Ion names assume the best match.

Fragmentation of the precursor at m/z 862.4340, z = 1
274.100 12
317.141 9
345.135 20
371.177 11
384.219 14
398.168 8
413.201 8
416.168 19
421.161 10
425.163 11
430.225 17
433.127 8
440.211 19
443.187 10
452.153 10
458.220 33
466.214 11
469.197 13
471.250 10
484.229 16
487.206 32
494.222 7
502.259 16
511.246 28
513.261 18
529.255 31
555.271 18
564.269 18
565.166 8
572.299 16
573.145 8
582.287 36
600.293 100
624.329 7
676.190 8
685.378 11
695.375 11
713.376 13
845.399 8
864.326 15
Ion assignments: 274.100 b3 +SEG; 345.135 b4 +A; 458.220 b5 +I; 529.255 b6 +A; 600.293 b7 +A; 713.376 b8 +I; 440.211 b5-H2O; 511.246 b6-H2O; 582.287 b7-H2O; 317.141 a4; 430.225 a5; 572.299 a7; 685.378 a8; 845.399 precursor-NH3
Candidates, best first:
* SEGAIAAIM | high
Modifications: none
Formula: C36H63N9O13S
Precursor mass error: +0.1 ppm
Explained intensity: 52%
Backbone bonds with an ion: 6 of 8
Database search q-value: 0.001
Protein's organism: Homo sapiens
Order not shown by the fragments: S1-G3

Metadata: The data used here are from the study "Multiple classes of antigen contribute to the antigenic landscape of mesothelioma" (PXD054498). The sample comes from Homo sapiens. Recorded for this sample: material: pleural effusion cells; clinical group: epithelioid malignant pleural mesothelioma; extract: HLA class I peptides (W6/32 immunoprecipitation). Was there a digestion step? No, the peptides were measured without protease treatment. Mass spectrometer: Bruker Daltonics timsTOF series.